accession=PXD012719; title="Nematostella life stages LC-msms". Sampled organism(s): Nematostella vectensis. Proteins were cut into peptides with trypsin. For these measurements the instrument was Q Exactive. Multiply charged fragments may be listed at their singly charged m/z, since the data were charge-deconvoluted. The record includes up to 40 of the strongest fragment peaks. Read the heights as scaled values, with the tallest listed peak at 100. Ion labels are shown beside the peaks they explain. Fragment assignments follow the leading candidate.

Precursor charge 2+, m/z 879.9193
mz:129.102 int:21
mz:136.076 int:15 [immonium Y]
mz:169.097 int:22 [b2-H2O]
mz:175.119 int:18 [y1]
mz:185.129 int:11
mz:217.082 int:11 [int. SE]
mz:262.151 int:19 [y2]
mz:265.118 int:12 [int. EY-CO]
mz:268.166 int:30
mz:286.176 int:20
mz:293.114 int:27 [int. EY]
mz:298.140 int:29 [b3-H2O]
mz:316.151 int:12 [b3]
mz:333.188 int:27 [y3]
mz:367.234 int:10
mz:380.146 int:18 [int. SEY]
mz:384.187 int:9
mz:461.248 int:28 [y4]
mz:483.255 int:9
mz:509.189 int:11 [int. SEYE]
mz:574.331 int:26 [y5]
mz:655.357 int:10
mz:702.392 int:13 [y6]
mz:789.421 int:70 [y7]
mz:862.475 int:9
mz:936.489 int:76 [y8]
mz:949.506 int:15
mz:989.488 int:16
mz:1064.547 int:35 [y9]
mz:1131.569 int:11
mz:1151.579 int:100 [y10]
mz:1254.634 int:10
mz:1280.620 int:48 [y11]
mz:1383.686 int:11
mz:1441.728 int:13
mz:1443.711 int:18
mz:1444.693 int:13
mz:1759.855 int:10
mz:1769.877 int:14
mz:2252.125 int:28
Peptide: VSEYESQFSQLQASR [0.99]
Mods: none | Share of listed intensity explained: 68% | Source protein: Uncharacterized protein (NEMVEDRAFT_v1g160673, A7RMS6)